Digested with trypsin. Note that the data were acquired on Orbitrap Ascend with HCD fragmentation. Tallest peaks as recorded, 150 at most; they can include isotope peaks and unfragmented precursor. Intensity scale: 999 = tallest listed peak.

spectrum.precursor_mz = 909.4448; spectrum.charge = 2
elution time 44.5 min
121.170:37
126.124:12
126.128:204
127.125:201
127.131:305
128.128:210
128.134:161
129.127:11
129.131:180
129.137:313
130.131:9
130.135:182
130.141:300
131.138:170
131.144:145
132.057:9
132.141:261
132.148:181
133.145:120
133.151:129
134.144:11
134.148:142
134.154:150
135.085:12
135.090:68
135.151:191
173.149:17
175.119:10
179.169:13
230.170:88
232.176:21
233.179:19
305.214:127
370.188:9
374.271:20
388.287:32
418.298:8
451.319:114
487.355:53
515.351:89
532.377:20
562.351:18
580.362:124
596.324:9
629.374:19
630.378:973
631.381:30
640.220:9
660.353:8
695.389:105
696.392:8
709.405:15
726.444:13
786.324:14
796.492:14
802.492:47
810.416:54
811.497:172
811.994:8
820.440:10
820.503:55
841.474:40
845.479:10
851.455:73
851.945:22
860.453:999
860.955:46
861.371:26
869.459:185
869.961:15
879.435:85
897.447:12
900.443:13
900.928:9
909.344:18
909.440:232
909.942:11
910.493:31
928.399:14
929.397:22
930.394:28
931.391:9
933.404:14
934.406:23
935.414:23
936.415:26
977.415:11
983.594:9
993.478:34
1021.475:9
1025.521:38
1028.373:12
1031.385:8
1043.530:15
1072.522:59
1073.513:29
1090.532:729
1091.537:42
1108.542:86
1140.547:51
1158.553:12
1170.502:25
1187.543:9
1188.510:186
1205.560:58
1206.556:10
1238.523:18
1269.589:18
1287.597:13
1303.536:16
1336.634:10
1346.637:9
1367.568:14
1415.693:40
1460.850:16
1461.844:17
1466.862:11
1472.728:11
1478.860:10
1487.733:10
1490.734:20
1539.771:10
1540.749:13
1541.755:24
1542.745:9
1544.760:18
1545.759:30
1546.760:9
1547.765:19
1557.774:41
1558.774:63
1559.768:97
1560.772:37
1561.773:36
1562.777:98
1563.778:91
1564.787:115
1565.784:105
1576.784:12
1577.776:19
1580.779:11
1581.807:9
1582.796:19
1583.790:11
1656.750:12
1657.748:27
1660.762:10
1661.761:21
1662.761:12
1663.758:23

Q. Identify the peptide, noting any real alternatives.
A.
1. (tmtpro)-PLDPNS(ph)DDEK(tmtpro) - 99%

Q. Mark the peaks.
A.
451.319: y1+ +K(tmtpro)
580.362: y2+ +E
695.389: y3+ +D
810.416: y4+ +D
977.415: y5+ +S(ph)
1188.510: y7+ +PN
1303.536: y8+ +D
515.351: b2+ +(tmtpro)-PL
630.378: b3+ +D
841.474: b5+ +PN
1238.523: b8+ +S(ph)DD
1367.568: b9+ +E
562.351: y2-H2O+
879.435: y5-H3PO4+
993.478: y6-H3PO4+
1090.532: y7-H3PO4+
1170.502: y7-H2O+
1205.560: y8-H3PO4+
1025.521: b7-H3PO4+
1140.547: b8-H3PO4+
1269.589: b9-H3PO4+
374.271: a1+
487.355: a2+
860.453: prec-H3PO4++
900.443: prec-H2O++
900.928: prec-NH3++
909.440: prec++
305.214: whole tag
126.124: reporter ion
126.128: reporter ion
127.125: reporter ion
127.131: reporter ion
128.128: reporter ion
128.134: reporter ion
129.127: reporter ion
129.131: reporter ion
129.137: reporter ion
130.131: reporter ion
130.135: reporter ion
130.141: reporter ion
131.138: reporter ion
131.144: reporter ion
132.141: reporter ion
132.148: reporter ion
133.145: reporter ion
133.151: reporter ion
134.144: reporter ion
134.148: reporter ion
134.154: reporter ion
135.151: reporter ion
631.381: b3+ iso1
696.392: y3+ iso1
860.955: prec-H3PO4++ iso1
909.942: prec++ iso1
1091.537: y7-H3PO4+ iso1
1206.556: y8-H3PO4+ iso1

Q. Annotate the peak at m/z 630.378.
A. The ion b3+ accounts for m/z 630.378: the first 3 residues (PLD), charge 1+.